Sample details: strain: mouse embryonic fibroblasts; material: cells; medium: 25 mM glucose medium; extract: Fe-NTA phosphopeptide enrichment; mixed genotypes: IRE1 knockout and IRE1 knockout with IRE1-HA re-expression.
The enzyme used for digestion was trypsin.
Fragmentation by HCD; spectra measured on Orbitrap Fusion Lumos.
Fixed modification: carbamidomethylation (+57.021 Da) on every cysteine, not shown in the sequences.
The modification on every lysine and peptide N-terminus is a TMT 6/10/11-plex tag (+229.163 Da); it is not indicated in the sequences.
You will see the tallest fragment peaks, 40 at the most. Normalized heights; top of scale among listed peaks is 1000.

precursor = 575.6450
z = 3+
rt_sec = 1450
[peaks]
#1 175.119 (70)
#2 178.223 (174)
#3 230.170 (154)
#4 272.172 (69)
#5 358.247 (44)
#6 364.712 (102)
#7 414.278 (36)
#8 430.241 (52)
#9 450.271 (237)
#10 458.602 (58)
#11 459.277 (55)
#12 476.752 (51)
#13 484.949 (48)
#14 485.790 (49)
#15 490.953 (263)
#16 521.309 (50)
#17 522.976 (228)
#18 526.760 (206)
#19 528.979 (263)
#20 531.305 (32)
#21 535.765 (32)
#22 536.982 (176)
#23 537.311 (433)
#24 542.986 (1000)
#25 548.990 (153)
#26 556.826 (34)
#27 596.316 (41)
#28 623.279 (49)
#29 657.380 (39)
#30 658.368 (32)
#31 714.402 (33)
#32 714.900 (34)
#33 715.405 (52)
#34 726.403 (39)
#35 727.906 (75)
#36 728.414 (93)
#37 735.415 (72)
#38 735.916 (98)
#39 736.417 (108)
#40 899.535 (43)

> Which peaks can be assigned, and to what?
| m/z | ion |
|---|---|
| 175.119 | y1 |
| 272.172 | y2 |
| 657.380 | y6 |
| 728.414 | y7 |
| 364.712 | y7 2+ |
| 358.247 | b3 2+ |
| 899.535 | b5-H3PO4 |
| 450.271 | b5-H3PO4 2+ |
| 485.790 | b6-H3PO4 2+ |
| 521.309 | b7-H3PO4 2+ |
| 556.826 | b8-H3PO4 2+ |
| 542.986 | precursor-H3PO4 3+ |
| 230.170 | tag ion |

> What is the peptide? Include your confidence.
KAGS[+79.9663]DAAASRPR
Match confidence: confident
Alternatives: nothing close

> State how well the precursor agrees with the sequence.
Expected m/z 575.6452; deviation -0.3 ppm.

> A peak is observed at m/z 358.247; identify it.
What appears at m/z 358.247 is b3 2+, namely the first 3 residues (KAG), charge 2+.